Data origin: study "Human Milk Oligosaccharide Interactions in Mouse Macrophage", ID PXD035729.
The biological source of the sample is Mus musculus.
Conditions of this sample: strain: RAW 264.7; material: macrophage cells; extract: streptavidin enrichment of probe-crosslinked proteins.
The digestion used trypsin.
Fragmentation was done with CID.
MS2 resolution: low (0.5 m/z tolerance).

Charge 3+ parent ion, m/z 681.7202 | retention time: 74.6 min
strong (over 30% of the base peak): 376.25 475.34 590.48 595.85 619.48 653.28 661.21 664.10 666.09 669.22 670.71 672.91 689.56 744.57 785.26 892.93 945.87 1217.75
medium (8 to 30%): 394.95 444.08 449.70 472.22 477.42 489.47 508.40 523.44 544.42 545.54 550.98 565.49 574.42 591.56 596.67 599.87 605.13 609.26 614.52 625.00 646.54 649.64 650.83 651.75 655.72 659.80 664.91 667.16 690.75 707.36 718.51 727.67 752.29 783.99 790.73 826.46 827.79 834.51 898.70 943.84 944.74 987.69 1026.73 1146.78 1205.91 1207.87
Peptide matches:
#1 K(tmt)WQTMIEAHVDVK(tmt) 90%
#2 (tmt)-KWQTMIEAHVDVK(tmt) 5%
Precursor mass error: -0.0 ppm; Share of listed intensity explained: 33%; Bonds covered: 8 of 12; Order not shown by the fragments: K1-W2, Q3-I6
Annotated peaks for the first candidate: 376.25 [y1], 449.70 [y6++], 475.34 [y2], 544.42 [b2], 590.48 [y3], 591.56 [y3 isotope], 609.26 [b8++], 689.56 [y4], 690.75 [y4 isotope], 718.51 [b10-H2O++], 727.67 [b10++], 785.26 [b11++], 826.46 [y5], 834.51 [b12++ or y12-H2O++], 1026.73 [y7], 1146.78 [b7], 1217.75 [b8]